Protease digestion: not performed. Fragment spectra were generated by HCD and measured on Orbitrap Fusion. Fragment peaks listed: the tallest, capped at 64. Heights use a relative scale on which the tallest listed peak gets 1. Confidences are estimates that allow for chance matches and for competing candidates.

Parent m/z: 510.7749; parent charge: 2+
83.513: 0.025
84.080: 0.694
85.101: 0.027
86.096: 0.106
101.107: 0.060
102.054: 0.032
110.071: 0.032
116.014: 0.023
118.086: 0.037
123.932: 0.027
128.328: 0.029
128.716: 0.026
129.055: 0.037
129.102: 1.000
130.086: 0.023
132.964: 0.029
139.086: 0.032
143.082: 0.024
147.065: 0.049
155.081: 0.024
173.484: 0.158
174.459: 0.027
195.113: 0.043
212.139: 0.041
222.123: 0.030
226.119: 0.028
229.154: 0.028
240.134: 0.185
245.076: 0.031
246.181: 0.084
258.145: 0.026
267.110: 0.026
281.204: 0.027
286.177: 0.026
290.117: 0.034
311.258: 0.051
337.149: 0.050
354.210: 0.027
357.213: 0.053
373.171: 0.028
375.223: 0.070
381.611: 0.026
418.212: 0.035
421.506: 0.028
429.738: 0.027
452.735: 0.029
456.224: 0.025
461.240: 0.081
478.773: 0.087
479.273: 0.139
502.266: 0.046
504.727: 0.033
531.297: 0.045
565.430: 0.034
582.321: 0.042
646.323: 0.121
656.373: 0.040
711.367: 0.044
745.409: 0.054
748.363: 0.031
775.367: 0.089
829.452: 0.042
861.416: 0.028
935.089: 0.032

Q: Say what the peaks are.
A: y1 +V = 118.086, y2 +K = 246.181, y3 +E = 375.223, y7 = 745.409, b4 = 418.212, b5 +I = 531.297, b6 +D = 646.323, b7 +E = 775.367, y2-NH3 = 229.154, y3-H2O = 357.213, b2-CH4SO = 212.139, b6-CH4SO = 582.321, b7-CH4SO = 711.367, a1 = 101.107, precursor-CH4SO++ = 478.773, precursor-NH3++ = 502.266, immonium K-NH3 = 84.080, immonium L/I = 86.096, immonium E = 102.054

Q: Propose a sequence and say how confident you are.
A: KM(ox)AAIDEKV
How sure: 99%

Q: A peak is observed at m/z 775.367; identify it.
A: Ion: b7. m/z: 775.367. Corresponds to the first 7 residues (KMAAIDE), charge 1+.

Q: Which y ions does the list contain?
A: y1, y2, y3 and y7.

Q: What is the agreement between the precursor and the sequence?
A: Taking 510.7733 as the calculated m/z, the error equals +3.0 ppm.